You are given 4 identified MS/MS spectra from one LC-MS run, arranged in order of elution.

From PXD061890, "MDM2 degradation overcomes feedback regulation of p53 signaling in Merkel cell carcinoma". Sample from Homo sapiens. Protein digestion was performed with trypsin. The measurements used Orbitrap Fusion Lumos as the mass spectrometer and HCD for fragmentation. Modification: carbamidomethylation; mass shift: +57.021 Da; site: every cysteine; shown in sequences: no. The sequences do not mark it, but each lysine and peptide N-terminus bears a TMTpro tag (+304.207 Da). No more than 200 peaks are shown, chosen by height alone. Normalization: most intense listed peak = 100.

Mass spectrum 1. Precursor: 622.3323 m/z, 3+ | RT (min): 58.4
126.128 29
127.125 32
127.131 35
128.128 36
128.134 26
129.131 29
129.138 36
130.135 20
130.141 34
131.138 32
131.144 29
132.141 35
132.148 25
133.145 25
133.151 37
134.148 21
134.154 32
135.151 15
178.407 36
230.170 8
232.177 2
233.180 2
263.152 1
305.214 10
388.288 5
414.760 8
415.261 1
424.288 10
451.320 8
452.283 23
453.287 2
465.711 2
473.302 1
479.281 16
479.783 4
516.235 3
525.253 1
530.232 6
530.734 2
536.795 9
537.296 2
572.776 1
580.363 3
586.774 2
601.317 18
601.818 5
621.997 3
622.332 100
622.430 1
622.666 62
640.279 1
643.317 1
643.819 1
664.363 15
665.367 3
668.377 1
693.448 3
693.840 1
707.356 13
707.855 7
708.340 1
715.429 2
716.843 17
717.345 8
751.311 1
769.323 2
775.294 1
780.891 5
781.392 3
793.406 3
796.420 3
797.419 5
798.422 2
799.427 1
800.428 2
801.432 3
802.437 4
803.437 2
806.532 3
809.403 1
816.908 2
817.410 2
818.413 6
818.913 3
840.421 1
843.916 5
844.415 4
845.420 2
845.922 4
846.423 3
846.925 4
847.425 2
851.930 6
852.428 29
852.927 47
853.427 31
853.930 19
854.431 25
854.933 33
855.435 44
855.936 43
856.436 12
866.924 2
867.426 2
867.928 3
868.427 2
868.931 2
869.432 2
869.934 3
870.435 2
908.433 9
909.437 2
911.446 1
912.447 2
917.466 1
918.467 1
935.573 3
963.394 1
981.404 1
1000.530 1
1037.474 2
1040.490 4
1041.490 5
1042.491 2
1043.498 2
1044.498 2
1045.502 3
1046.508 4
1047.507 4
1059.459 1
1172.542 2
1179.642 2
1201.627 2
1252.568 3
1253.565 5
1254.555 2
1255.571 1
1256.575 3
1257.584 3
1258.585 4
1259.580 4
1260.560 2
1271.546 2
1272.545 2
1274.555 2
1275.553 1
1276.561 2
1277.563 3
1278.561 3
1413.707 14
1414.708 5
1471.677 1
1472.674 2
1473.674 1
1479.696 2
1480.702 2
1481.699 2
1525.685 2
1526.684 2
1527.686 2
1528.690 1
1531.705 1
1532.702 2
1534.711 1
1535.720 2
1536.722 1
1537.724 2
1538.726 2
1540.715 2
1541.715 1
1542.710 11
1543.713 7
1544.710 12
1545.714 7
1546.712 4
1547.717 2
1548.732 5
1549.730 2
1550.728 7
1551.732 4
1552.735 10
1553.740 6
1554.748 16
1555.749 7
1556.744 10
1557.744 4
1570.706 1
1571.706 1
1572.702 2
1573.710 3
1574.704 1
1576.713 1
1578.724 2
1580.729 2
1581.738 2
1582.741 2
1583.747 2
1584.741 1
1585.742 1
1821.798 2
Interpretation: FPDEDEILEK plus a sodium ion in place of a proton (+21.982 Da), site not determined, probability 90%
Annotation: tag reporter 126.128 | tag reporter 127.125 | tag reporter 127.131 | tag reporter 128.128 | tag reporter 128.134 | tag reporter 129.131 | tag reporter 129.138 | tag reporter 130.135 | tag reporter 130.141 | tag reporter 131.138 | tag reporter 131.144 | tag reporter 132.141 | tag reporter 132.148 | tag reporter 133.145 | tag reporter 133.151 | tag reporter 134.148 | tag reporter 134.154 | tag reporter 135.151 | tag ion 305.214 | a1 424.288 | y1 451.320 | b1 452.283 | b1 iso1 453.287 | y6^2 536.795 | y6^2 iso1 537.296 | y2 580.363 | y7^2 601.317 | y7^2 iso1 601.818 | precursor^3 622.332 | precursor^3 iso1 622.666 | b3 664.363 | b3 iso1 665.367 | y3 693.448 | y9^2 707.356 | y9^2 iso1 707.855 | b4 793.406 | y4 806.532 | y5 935.573 | b6 1059.459 | b7 1172.542 | y7 1201.627 | y9 1413.707 | y9 iso1 1414.708

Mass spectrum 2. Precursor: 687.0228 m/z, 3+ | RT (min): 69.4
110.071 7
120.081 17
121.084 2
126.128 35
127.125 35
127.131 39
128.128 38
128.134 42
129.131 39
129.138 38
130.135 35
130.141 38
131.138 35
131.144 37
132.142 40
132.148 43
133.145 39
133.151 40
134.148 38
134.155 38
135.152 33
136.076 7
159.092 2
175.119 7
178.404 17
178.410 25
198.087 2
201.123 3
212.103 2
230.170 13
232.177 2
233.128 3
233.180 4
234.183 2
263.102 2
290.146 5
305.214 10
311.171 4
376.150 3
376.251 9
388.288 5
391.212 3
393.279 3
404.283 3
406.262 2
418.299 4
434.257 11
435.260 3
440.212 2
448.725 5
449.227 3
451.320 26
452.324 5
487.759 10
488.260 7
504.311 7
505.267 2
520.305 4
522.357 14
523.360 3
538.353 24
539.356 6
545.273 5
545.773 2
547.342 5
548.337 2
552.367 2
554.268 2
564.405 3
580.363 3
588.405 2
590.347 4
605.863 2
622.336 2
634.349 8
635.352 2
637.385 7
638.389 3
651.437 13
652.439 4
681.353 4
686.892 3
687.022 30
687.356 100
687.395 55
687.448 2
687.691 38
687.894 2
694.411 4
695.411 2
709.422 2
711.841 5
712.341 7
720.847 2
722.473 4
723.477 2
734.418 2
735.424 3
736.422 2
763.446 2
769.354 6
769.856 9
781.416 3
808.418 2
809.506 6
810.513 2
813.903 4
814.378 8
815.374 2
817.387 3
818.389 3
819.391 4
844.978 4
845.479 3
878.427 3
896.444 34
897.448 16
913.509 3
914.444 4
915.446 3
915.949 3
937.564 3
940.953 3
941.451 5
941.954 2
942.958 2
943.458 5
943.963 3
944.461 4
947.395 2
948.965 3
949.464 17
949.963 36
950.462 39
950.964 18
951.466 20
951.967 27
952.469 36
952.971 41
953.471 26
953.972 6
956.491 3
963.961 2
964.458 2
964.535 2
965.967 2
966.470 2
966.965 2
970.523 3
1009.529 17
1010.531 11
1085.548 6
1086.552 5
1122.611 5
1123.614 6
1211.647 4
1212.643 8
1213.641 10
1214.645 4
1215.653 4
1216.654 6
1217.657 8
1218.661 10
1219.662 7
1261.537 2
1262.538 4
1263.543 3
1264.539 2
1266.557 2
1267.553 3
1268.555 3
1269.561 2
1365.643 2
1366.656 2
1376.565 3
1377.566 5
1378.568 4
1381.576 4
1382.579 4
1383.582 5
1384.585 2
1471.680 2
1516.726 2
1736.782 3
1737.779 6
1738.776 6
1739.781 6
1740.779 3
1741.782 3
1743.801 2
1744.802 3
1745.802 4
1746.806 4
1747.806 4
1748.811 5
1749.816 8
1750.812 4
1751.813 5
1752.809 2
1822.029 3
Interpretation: ELFFEDSIDDAK with a sodium ion in place of a proton (+21.982 Da); the site is not settled, probability 90%
Annotation: immonium F 120.081 | immonium F iso1 121.084 | tag reporter 126.128 | tag reporter 127.125 | tag reporter 127.131 | tag reporter 128.128 | tag reporter 128.134 | tag reporter 129.131 | tag reporter 129.138 | tag reporter 130.135 | tag reporter 130.141 | tag reporter 131.138 | tag reporter 131.144 | tag reporter 132.142 | tag reporter 132.148 | tag reporter 133.145 | tag reporter 133.151 | tag reporter 134.148 | tag reporter 134.155 | tag reporter 135.152 | tag ion 305.214 | a1 406.262 | b1 434.257 | b1 iso1 435.260 | y1 451.320 | y1 iso1 452.324 | y6^2 487.759 | y6^2 iso1 488.260 | y2 522.357 | y2 iso1 523.360 | y7^2 545.273 | y7^2 iso1 545.773 | b2 547.342 | y3 637.385 | y3 iso1 638.389 | precursor-NH3^3 681.353 | precursor^3 687.022 | b3 694.411 | b3 iso1 695.411 | y6-H2O 956.491 | b5 970.523 | b6 1085.548 | b6 iso1 1086.552 | y9 1365.643 | y9 iso1 1366.656

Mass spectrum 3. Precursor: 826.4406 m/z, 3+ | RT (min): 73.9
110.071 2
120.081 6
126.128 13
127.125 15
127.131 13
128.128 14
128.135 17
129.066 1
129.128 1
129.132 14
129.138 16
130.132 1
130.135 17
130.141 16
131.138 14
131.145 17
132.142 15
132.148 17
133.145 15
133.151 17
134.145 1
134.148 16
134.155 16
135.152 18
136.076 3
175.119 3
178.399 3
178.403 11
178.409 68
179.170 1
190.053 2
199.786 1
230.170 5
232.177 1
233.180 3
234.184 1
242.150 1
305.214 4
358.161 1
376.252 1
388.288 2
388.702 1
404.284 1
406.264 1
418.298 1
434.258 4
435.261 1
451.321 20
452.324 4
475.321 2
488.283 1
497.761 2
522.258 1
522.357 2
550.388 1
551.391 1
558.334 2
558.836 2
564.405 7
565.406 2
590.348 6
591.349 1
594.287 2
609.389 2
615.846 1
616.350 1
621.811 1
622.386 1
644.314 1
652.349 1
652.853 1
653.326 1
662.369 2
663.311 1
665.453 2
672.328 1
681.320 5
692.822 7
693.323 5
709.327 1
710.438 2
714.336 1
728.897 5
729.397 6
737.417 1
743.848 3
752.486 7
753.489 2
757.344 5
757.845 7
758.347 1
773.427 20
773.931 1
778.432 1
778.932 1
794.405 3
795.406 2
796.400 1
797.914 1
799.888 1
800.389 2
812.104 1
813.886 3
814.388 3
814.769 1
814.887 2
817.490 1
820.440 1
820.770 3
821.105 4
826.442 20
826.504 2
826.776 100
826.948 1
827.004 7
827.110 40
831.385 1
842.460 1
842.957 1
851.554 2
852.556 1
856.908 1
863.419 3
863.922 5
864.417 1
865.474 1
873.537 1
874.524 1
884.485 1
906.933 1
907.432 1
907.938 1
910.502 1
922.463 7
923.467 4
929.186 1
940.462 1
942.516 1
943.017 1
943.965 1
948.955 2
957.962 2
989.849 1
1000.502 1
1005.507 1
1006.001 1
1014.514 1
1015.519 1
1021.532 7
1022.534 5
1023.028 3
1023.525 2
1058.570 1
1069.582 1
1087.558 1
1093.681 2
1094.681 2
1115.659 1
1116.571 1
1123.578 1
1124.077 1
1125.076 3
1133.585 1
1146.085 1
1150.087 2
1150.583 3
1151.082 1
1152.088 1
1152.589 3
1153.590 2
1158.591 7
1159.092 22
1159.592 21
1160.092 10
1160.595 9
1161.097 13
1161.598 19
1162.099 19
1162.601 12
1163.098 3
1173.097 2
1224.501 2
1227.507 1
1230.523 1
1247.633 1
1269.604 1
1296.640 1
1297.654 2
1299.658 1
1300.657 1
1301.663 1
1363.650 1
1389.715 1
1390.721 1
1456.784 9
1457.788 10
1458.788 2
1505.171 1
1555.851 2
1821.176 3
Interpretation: ECSLQVPEDELVSTLK, carrying a sodium ion in place of a proton (+21.982 Da) at an undetermined site, probability 90%
Annotation: tag reporter 126.128 | tag reporter 127.125 | tag reporter 127.131 | tag reporter 128.128 | tag reporter 128.135 | tag reporter 129.128 | tag reporter 129.132 | tag reporter 129.138 | tag reporter 130.132 | tag reporter 130.135 | tag reporter 130.141 | tag reporter 131.138 | tag reporter 131.145 | tag reporter 132.142 | tag reporter 132.148 | tag reporter 133.145 | tag reporter 133.151 | tag reporter 134.145 | tag reporter 134.148 | tag reporter 134.155 | tag reporter 135.152 | tag ion 305.214 | a1 406.264 | b1 434.258 | b1 iso1 435.261 | y1 451.321 | y1 iso1 452.324 | y7^2 558.334 | y7^2 iso1 558.836 | y2 564.405 | y2 iso1 565.406 | b2 594.287 | y8^2 615.846 | y8^2 iso1 616.350 | a3 653.326 | b3-H2O 663.311 | y3 665.453 | b3 681.320 | y10^2 728.897 | y10^2 iso1 729.397 | y4 752.486 | y4 iso1 753.489 | y11^2 778.432 | y11^2 iso1 778.932 | b4 794.405 | b4 iso1 795.406 | precursor-H2O^3 820.440 | precursor-NH3^3 820.770 | precursor-NH3^3 iso1 821.105 | precursor^3 826.442 | y12^2 842.460 | y12^2 iso1 842.957 | y5 851.554 | y5 iso1 852.556 | b5 922.463 | b5 iso1 923.467 | y14^2 942.516 | y14^2 iso1 943.017 | b6 1021.532 | b6 iso1 1022.534 | y7 1115.659 | b8 1247.633 | y10 1456.784 | y10 iso1 1457.788 | y10 iso2 1458.788 | y11 1555.851

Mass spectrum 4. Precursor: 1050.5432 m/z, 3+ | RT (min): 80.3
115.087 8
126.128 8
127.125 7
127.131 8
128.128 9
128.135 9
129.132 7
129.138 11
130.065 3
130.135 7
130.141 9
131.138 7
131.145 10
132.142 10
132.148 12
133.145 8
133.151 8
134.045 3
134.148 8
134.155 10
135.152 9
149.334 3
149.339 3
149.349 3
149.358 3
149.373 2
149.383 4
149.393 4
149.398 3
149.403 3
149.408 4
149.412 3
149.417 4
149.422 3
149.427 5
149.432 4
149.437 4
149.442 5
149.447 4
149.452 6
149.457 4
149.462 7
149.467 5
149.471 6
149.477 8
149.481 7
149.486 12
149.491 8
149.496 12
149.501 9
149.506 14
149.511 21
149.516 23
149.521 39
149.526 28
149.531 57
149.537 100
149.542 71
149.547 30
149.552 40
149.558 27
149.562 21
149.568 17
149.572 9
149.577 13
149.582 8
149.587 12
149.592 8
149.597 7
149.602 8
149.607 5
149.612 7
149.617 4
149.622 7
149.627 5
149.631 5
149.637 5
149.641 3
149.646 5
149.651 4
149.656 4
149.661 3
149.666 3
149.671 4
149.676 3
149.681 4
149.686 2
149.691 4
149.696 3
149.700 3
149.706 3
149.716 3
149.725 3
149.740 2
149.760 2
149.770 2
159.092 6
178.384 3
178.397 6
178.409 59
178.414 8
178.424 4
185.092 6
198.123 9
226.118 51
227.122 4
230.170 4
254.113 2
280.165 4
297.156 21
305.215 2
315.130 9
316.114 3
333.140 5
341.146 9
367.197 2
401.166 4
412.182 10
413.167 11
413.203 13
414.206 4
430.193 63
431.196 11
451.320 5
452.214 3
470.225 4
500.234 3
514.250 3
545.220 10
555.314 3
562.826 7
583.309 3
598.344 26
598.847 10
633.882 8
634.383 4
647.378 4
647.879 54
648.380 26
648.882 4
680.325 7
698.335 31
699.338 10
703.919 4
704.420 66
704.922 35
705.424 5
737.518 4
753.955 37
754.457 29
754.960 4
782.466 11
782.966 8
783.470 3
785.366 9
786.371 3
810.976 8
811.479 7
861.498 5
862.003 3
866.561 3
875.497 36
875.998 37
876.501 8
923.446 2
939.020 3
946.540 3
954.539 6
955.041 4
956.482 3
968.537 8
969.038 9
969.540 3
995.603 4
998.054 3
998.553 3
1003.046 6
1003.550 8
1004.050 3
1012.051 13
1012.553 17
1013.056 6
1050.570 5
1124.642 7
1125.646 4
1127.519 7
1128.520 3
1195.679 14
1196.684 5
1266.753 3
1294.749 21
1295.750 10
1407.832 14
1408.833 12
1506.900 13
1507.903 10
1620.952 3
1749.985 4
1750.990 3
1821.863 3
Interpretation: KEEEAVLVGGEWSPSLDGLDPQAD, probability 99%
Molecular formula: C126[13C]14H219N29[15N]4O48 | Share of listed intensity explained: 47% | Cleavage: one end was not made by the enzyme
Annotation: tag reporter 126.128 | tag reporter 127.125 | tag reporter 127.131 | tag reporter 128.128 | tag reporter 128.135 | tag reporter 129.132 | tag reporter 129.138 | tag reporter 130.135 | tag reporter 130.141 | tag reporter 131.138 | tag reporter 131.145 | tag reporter 132.142 | tag reporter 132.148 | tag reporter 133.145 | tag reporter 133.151 | tag reporter 134.148 | tag reporter 134.155 | tag reporter 135.152 | immonium W 159.092 | PQA internal 297.156 | tag ion 305.215 | y3-H2O 315.130 | y3-NH3 316.114 | y3 333.140 | DPQ internal 341.146 | DGLD internal 401.166 | y4-H2O 412.182 | y4-NH3 413.167 | PSLD internal 413.203 | PSLD internal iso1 414.206 | y4 430.193 | y4 iso1 431.196 | PSLDG internal 470.225 | y5 545.220 | b4^2 562.826 | PSLDGL internal 583.309 | b5^2 598.344 | b5^2 iso1 598.847 | b6^2 647.879 | b6^2 iso1 648.380 | b6^2 iso2 648.882 | b7^2 704.420 | b7^2 iso1 704.922 | b7^2 iso2 705.424 | b1 737.518 | b8^2 753.955 | b8^2 iso1 754.457 | b8^2 iso2 754.960 | b9^2 782.466 | b9^2 iso1 782.966 | b9^2 iso2 783.470 | b10^2 810.976 | b10^2 iso1 811.479 | b2 866.561 | b11^2 875.497 | b11^2 iso1 875.998 | b11^2 iso2 876.501 | b12^2 968.537 | b12^2 iso1 969.038 | b12^2 iso2 969.540 | b3 995.603 | b13-H2O^2 1003.046 | b13-H2O^2 iso1 1003.550 | b13-H2O^2 iso2 1004.050 | b13^2 1012.051 | b13^2 iso1 1012.553 | b13^2 iso2 1013.056 | b4 1124.642 | b4 iso1 1125.646 | y11 1127.519 | y11 iso1 1128.520 | b5 1195.679 | b5 iso1 1196.684 | a6 1266.753 | b6 1294.749 | b6 iso1 1295.750 | b7 1407.832 | b7 iso1 1408.833 | b8 1506.900 | b8 iso1 1507.903 | b10 1620.952 | b11 1749.985 | b11 iso1 1750.990